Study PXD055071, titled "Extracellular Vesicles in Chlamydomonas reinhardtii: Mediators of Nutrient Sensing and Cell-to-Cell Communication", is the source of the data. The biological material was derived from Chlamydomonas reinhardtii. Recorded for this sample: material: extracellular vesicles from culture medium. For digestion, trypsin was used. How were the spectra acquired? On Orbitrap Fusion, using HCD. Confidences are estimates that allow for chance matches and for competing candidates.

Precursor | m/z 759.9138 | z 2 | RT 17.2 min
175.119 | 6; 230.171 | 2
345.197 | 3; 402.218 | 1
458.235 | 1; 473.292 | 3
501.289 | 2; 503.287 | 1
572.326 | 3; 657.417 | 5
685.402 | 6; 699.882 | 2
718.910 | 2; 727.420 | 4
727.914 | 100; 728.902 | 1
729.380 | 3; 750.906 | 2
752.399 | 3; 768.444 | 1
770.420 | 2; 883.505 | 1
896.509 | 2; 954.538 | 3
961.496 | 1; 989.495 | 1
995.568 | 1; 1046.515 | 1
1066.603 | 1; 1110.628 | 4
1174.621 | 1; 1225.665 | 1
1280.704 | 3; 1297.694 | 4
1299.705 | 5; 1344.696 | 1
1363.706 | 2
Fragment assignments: y1+ (175.119) | y11+ (1174.621) | b1+ (345.197) | b2+ (402.218) | b3+ (501.289) | b4+ (572.326) | b5+ (685.402) | b11+ (1344.696) | y8-CH4SO+ (883.505) | y9-CH4SO+ (954.538) | y11-CH4SO+ (1110.628) | b6-CH4SO+ (768.444) | b8-CH4SO+ (995.568) | b9-CH4SO+ (1066.603) | b11-CH4SO+ (1280.704) | a3+ (473.292) | a5+ (657.417) | precursor-CH4SO++ (727.914) | precursor-H2O++ (750.906) | whole tag (230.171)
Ranked matches:
* [+229.1629]-DGVAIM[+15.9949]QVAVDR: 99%
PTMs: a TMT 6/10/11-plex tag on the N-terminus and oxidation on M6 | Elemental formula: C61[13C]4H112N17[15N]O21S | Calculated monoisotopic mass: 1517.8075 Da | Precursor mass error: +3.7 ppm | Share of listed intensity explained: 81% | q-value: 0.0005 | Order not shown by the fragments: M6-D11